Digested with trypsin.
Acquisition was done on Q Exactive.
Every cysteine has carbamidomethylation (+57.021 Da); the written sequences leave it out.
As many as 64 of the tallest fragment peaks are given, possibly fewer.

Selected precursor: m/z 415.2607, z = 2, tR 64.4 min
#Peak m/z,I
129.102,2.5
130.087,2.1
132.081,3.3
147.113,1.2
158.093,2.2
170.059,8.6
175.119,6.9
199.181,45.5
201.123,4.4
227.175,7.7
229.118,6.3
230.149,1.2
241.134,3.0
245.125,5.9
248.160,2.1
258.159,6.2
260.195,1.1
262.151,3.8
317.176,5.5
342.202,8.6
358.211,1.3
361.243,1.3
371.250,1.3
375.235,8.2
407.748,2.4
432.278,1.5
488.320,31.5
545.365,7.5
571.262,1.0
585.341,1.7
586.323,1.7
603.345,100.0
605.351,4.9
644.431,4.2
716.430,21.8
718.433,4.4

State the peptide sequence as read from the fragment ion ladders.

The neutral mass of the precursor (m/z 415.2607, 2+) is 828.507 Da.

The y series is read from the C-terminus and starts from water plus a proton (19.018):
y1 175.119: +156.101 = R
y2 262.151: +87.032 = S
y3 375.235: +113.084 = L/I
y4 488.320: +113.085 = L/I
y5 603.345: +115.025 = D
y6 716.430: +113.085 = L/I
Gap between the last y ion and the whole peptide (MH+): 113.08 = L/I

In the b series, reading runs from the N-terminus and begins at a proton (1.007):
b2 227.175: +226.168 = tentatively L/I + L/I
b3 342.202: +115.027 = D

The spectrum is assigned to LLDLISR, calculated mass 828.507 Da. Note that the steps do not separate L from I.

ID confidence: very strong
Explained peaks: 158.093 is y1-NH3, 175.119 is y1, 199.181 is a2, 201.123 is internal IS, 227.175 is b2, 229.118 is internal LD, 245.125 is y2-NH3, 262.151 is y2, 342.202 is b3, 358.211 is y3-NH3, 375.235 is y3, 488.320 is y4, 585.341 is y5-H2O, 586.323 is y5-NH3, 603.345 is y5, 716.430 is y6